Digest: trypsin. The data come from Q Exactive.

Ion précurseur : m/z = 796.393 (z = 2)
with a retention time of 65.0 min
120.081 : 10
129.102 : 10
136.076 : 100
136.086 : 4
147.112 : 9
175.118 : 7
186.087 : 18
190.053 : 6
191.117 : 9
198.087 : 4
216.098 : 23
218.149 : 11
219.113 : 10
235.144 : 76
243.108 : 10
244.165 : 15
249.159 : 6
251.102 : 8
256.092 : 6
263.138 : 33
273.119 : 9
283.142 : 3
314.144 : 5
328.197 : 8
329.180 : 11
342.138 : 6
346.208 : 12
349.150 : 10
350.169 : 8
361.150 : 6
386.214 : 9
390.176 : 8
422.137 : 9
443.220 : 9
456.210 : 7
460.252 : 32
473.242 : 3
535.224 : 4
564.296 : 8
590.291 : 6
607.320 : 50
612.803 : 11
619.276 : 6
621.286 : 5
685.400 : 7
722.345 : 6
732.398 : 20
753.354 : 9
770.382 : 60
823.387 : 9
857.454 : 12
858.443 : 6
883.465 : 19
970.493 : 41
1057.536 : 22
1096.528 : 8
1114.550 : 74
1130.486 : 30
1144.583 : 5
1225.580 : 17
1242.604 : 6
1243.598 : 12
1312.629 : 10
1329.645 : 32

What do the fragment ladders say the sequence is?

The neutral mass of the precursor (m/z 796.393, 2+) is 1590.771 Da.

From the C-terminus, the y series, with water plus one proton (19.018) as its origin:
y1 147.112: +128.094 = K
y2 218.149: +71.037 = A
y3 346.208: +128.059 = Q
y4 460.252: +114.044 = N
y5 607.320: +147.068 = F
y6 770.382: +163.062 = Y
y7 883.465: +113.083 = L/I
y8 970.493: +87.028 = S
y9 1057.536: +87.043 = S
y10 1114.550: +57.014 = G
y11 1242.604: +128.054 = Q
y12 1329.645: +87.041 = S
MH+ exceeds the last y ion by 262.13, corresponding to maybe V + Y; order not shown

b series, N-terminal residue first, counted from a proton (1.007):
b2 263.138: +262.131 = maybe V + Y; order not shown
b3 350.169: +87.031 = S

The steps fix [262.131 Da]SQGSSLYFNQAK, where a mass stands for residues that they leave open. Leu and Ile weigh the same, so both are written L.

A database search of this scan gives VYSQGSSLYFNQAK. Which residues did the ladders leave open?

The gap of 262.131 is VY, calculated 262.132.
Calculated mass 1590.768 Da; observed 1590.771 Da.

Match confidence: 0.99
Explained peaks: 120.081 -> Imm-F | 129.102 -> y1-H2O | 136.076 -> Imm-Y | 147.112 -> y1 | 186.087 -> internal QG | 198.087 -> internal SQ-H2O | 216.098 -> internal SQ | 218.149 -> y2 | 235.144 -> a2 | 243.108 -> internal NQ | 251.102 -> internal YS | 263.138 -> b2 | 273.119 -> internal SQG | 314.144 -> internal NQA | 328.197 -> y3-H2O | 329.180 -> y3-NH3 | 346.208 -> y3 | 350.169 -> b3 | 390.176 -> internal FNQ | 443.220 -> y4-NH3 | 460.252 -> y4 | 590.291 -> y5-NH3 | 607.320 -> y5 | 612.803 -> y11-H2O(2+) | 753.354 -> y6-NH3 | 770.382 -> y6 | 883.465 -> y7 | 970.493 -> y8 | 1057.536 -> y9 | 1096.528 -> y10-H2O | 1114.550 -> y10 | 1225.580 -> y11-NH3 | 1242.604 -> y11 | 1312.629 -> y12-NH3 | 1329.645 -> y12